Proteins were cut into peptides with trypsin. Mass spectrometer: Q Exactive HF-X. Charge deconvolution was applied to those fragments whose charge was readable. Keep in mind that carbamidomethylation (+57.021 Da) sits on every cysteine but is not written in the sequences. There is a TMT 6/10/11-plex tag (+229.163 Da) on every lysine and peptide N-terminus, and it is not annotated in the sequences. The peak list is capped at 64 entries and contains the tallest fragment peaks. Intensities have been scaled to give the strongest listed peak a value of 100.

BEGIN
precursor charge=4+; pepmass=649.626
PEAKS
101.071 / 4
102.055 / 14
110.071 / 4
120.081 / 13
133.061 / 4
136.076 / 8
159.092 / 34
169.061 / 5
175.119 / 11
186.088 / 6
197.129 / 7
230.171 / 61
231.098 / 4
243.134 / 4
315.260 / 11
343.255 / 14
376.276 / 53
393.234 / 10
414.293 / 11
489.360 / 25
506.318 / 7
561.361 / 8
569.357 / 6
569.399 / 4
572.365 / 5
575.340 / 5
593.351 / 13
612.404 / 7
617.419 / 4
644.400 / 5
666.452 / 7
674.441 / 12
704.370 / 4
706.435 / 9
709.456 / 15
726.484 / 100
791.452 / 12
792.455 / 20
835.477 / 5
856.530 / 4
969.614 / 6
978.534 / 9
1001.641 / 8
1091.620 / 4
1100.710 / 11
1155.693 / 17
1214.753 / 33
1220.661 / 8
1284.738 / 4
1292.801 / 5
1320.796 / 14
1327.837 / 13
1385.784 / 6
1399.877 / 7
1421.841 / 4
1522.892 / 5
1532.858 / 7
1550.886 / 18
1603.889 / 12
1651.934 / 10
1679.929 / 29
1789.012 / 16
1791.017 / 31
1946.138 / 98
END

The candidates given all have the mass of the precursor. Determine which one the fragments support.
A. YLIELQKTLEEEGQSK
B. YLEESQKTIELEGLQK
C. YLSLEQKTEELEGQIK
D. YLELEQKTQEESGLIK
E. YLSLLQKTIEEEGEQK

The answer is C, YLSLEQKTEELEGQIK. How many b and y ions does each candidate match? 3 for A, 7 for B, 13 for C, 4 for D and 5 for E.

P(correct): 0.99
Marked peaks:
m/z 230.17: cleaved tag
m/z 376.28: y1
m/z 1679.93: b10
m/z 489.36: y2
m/z 1550.89: b9
m/z 102.06: immonium E
m/z 1320.80: b7
m/z 593.35: b3
m/z 674.44: y4
m/z 1651.93: a10
m/z 393.23: b1
m/z 706.44: b4
m/z 136.08: immonium Y
m/z 506.32: b2
m/z 835.48: b5
m/z 1292.80: a7
m/z 575.34: b3-H2O
m/z 1522.89: a9
m/z 1421.84: b8
m/z 101.07: immonium Q
m/z 617.42: y3